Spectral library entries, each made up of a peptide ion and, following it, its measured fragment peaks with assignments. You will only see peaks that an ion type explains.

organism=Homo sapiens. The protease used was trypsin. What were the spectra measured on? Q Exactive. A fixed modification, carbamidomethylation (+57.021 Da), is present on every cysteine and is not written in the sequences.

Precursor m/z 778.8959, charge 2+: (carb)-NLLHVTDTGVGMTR
158.056 <22> [b1]
209.139 <13> [HV-CO internal]
237.135 <18> [HV internal]
243.145 <12> [a2]
251.150 <14> [LH internal]
271.140 <74> [b2]
384.223 <21> [b3]
493.290 <14> [a4]
521.282 <112> [b4]
587.287 <146> [y11^2]
721.365 <365> [y7]
836.391 <130> [y8]
937.439 <955> [y9]
1036.507 <967> [y10]
1173.566 <1000> [y11]
Match probability: 0.85

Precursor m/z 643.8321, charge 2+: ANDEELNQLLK
129.102 <36> [y1-H2O]
147.113 <68> [y1]
186.087 <59> [b2]
230.077 <37> [ND internal]
243.110 <34> [NQ internal]
260.196 <97> [y2]
284.088 <34> [b3-NH3]
301.114 <65> [b3]
356.193 <91> [LNQ internal]
373.282 <75> [y3]
374.122 <41> [DEE internal]
469.276 <38> [LNQL internal]
501.338 <69> [y4]
615.385 <504> [y5]
635.318 <103> [parent-NH3^2]
728.461 <691> [y6]
857.507 <698> [y7]
986.552 <421> [y8]
1101.577 <1000> [y9]
Match probability: 0.99